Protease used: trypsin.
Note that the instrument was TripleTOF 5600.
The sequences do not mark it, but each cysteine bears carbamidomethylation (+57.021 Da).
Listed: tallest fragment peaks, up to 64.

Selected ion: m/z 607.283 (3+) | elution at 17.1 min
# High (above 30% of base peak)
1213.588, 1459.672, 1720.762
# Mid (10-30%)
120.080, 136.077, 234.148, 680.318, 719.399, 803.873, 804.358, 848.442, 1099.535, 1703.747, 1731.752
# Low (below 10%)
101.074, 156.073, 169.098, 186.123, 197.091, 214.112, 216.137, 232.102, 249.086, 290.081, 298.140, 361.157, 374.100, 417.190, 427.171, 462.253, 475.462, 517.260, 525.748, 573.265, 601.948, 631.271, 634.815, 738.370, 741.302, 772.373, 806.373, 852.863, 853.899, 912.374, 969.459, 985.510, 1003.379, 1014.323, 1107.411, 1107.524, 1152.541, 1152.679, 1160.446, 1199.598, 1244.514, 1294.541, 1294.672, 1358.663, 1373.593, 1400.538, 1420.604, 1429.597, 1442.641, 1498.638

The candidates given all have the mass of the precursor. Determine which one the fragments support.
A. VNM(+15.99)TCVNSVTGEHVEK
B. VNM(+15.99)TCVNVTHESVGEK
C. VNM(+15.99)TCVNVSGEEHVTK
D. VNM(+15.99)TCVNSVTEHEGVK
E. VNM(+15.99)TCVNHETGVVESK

The answer is E.

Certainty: very strong
Fragment matches: 186.123 a2+, 197.091 b2-NH3+, 216.137 y2-H2O+, 234.148 y2+, 361.157 b3+, 462.253 y4+, 719.399 y7+, 803.873 y14++, 848.442 y8+, 985.510 y9+, 1099.535 y10+, 1358.663 y12+, 1442.641 y13-NH3+, 1459.672 y13+, 1703.747 y15-NH3+, 1720.762 y15+